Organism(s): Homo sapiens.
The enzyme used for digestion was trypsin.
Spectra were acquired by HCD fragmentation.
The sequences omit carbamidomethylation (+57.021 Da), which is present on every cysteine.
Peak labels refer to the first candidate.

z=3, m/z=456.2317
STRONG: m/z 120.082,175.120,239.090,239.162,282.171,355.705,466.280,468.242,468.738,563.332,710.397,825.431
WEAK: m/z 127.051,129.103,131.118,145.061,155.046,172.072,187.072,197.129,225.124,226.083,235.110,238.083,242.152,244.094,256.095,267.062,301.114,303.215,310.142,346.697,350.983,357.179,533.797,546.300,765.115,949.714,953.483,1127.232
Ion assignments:
m/z 175.120: y1
m/z 303.215: y2
m/z 466.280: y3
m/z 563.332: y4
m/z 282.171: y4(2+)
m/z 710.397: y5
m/z 355.705: y5(2+)
m/z 825.431: y6
m/z 953.483: y7
m/z 533.797: y8(2+)
m/z 172.072: b2
m/z 301.114: b3
m/z 546.300: y4-NH3
m/z 468.242: y7-H2O(2+)
m/z 468.738: y7-NH3(2+)
m/z 155.046: b2-NH3
m/z 187.072: GE internal
m/z 242.152: LQ internal
m/z 244.094: QD internal
m/z 357.179: LQD internal
m/z 120.082: F immonium
Assignment: NGELQDFPYKR
Posterior probability: 0.99
Formula: C61H91N17O19
Explained intensity: 74%
Cleavages seen: 9 of 10
Protein: Protein-arginine deiminase type-3 (PADI3, Q9ULW8)
Observed mass: 1365.673 Da